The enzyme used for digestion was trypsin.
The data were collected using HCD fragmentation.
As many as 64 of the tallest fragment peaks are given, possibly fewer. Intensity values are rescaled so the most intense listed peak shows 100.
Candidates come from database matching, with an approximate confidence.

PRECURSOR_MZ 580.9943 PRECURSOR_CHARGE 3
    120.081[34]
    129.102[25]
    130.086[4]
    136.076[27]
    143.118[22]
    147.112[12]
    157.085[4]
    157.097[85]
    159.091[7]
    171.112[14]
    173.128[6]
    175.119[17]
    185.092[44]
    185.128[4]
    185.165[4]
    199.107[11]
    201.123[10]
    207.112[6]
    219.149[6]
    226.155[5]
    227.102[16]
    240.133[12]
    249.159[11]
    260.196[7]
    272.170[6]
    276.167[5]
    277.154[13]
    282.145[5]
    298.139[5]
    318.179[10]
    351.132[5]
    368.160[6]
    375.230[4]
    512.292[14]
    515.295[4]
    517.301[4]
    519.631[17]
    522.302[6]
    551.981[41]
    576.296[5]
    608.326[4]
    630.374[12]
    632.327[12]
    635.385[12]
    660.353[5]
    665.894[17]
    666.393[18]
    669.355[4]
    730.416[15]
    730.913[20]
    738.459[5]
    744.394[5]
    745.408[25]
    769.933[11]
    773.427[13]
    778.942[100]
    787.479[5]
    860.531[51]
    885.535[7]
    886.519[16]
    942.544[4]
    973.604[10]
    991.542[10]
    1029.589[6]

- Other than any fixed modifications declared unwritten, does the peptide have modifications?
  No.

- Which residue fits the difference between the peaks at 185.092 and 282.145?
  The gap equals 97.053 and corresponds to proline (P), which has a residue mass of 97.053.

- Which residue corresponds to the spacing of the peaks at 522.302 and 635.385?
  Subtraction gives 113.083, which matches the residue mass of leucine or isoleucine (L/I) (113.084).

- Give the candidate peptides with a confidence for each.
  1. SPPEAGTQLPKIIFSR 0.99

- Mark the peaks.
  - 120.08: Imm-F
- 157.10: a2
- 175.12: y1
- 185.09: b2
- 199.11: internal PE-CO
- 226.16: internal PK
- 227.10: internal PE
- 282.15: b3
- 298.14: internal PEA
- 519.63: y14+++
- 522.30: y4
- 551.98: y15+++
- 630.37: y11++
- 635.39: y5
- 665.89: y12++
- 666.39: y12++ M+1
- 730.42: y13++
- 730.91: y13++ M+1
- 769.93: y14-H2O++
- 778.94: y14++
- 860.53: y7